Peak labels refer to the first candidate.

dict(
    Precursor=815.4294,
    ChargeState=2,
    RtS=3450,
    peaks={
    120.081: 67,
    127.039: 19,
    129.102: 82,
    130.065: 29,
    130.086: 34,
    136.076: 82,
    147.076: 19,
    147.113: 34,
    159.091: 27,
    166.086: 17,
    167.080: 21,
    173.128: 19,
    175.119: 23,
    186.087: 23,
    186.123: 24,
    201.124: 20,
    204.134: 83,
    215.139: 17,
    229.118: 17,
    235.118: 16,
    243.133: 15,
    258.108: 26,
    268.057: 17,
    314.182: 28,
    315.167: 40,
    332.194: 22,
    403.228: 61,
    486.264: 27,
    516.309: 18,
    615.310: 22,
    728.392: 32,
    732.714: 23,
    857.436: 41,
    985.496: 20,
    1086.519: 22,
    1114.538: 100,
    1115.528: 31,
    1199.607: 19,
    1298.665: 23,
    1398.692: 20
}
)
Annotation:
147.113  y1 +K
204.134  y2 +G
332.194  y3 +Q
403.228  y4 +A
516.309  y5 +I
486.264  b4
615.310  b5 +E
728.392  b6 +L
857.436  b7 +E
985.496  b8 +Q
1114.538  b9 +E
1298.665  b11 +IA
129.102  y1-18
130.086  y1-17
186.123  y2-18
314.182  y3-18
315.167  y3-17
186.087  QG internal
215.139  LE-28 internal
243.133  LE internal
258.108  EQ internal
Ranking:
1. SRLEELEQEIAQGK (prob. 99%)
Molecular formula: C68H116N20O26
Monoisotopic mass: 1628.8370 Da
Bonds covered: 10 of 13
Stretches of unproven order: S1-E4

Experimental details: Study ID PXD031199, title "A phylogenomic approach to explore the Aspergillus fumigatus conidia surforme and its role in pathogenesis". Experimental condition: material: conidial surface peptides (trypsin shaving); medium: potato dextrose agar. The protein sample was treated with trypsin for digestion. The mass spectrometer used for acquisition was Q Exactive HF.